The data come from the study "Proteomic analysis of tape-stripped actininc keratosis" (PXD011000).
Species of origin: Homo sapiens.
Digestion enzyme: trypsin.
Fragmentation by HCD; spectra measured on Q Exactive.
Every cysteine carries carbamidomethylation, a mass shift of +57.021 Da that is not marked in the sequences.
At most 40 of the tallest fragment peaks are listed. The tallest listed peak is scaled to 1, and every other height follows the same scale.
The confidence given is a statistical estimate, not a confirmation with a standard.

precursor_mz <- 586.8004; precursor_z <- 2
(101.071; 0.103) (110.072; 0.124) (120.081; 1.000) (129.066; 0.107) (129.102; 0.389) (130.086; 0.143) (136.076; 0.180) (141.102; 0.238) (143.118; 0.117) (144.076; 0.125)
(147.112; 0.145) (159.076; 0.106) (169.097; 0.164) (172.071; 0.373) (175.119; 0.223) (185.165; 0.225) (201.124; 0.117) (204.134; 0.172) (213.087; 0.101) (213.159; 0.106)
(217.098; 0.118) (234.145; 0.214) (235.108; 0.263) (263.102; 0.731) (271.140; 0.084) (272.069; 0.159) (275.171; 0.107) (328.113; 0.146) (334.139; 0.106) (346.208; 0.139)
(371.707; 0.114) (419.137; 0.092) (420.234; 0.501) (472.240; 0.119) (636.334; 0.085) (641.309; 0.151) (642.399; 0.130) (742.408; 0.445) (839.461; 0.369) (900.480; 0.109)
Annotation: none made
Call: no reliable match